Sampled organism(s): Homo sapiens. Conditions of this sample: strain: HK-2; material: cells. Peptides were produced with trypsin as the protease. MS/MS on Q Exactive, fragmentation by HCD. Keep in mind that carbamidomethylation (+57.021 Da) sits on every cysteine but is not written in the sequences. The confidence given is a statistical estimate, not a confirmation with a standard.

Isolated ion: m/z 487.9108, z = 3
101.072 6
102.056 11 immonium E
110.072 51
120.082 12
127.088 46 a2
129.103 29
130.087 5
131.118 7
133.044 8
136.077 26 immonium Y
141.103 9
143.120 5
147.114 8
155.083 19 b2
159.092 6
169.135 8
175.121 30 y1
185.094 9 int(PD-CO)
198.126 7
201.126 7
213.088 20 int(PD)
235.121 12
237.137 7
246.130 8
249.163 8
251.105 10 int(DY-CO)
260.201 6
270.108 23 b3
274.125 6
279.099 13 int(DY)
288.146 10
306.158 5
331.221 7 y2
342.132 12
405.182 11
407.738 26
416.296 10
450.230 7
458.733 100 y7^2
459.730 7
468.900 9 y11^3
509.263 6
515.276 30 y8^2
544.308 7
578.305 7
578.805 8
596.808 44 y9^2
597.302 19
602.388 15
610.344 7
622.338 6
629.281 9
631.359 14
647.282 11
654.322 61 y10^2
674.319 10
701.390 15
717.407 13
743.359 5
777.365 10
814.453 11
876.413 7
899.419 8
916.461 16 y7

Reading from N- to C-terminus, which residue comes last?
Arginine, i.e. R.

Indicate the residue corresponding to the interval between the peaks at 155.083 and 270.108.
Gap 115.025: aspartate (D), residue mass 115.027.

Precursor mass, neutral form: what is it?
The expression (m/z − 1.00728) × 3 evaluates to 1460.711 Da.

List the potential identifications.
GPDYIPTEEERR - high, 99%